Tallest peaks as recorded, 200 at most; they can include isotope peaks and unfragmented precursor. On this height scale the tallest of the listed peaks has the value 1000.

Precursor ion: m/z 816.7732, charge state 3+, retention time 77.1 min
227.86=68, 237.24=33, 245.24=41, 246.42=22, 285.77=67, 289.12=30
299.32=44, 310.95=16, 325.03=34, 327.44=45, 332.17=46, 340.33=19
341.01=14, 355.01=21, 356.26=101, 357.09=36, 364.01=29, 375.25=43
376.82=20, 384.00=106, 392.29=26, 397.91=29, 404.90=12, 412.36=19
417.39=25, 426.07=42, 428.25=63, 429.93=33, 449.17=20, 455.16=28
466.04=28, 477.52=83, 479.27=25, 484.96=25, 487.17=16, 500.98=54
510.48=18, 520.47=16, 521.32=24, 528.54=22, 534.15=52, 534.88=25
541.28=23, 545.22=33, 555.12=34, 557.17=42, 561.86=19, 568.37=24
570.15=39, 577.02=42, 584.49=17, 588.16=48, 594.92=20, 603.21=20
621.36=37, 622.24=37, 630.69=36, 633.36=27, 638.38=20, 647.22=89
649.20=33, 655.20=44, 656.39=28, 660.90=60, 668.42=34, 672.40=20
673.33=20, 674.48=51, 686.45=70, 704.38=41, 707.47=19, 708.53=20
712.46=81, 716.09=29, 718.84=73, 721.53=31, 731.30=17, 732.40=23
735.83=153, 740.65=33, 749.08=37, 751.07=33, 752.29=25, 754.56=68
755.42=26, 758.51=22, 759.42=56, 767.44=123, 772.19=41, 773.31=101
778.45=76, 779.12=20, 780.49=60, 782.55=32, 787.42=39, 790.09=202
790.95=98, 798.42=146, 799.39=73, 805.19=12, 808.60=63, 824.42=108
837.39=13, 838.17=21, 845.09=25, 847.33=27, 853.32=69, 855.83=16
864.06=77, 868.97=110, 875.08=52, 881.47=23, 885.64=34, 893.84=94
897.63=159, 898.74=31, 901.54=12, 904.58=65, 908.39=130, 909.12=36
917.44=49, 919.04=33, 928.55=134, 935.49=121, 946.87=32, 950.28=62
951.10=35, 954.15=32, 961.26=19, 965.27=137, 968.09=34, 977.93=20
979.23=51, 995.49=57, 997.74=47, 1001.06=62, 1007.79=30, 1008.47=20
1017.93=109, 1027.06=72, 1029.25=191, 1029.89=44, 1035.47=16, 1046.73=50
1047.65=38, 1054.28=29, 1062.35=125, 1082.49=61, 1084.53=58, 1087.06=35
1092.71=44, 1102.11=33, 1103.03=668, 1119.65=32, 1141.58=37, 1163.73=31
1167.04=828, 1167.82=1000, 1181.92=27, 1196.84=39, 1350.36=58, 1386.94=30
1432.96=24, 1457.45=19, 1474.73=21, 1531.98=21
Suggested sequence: ISEQSDAK(+6)LK(+6)EIVTNFLAGFEP - 99%
PTMs: a heavy SILAC label on K8 and a heavy SILAC label on K10
Chemical formula: C98[13C]12H174N26O36
Monoisotopic mass: 2447.2987 Da
Bond coverage: 9 of 21
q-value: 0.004
Protein's organism: Mus musculus
Neutral mass: 2447.298 Da
Fragment matches:
1167.04  b21 2+
1103.03  b20 2+
1029.25  b19 2+
735.83  y13 2+ or b20 3+
965.27  b17 2+
908.39  b16 2+
780.49  y7
995.49  y9
245.24  y2
545.22  b5
633.36  y6
392.29  y3
449.17  y4

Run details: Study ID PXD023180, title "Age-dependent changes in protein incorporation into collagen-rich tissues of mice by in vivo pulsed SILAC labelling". The origin of the sample is Mus musculus. Conditions of this sample: treatment: pulsed SILAC heavy lysine diet. Digestion: trypsin. Fragmented using CID. The fragment scans are low resolution (about ±0.5 m/z).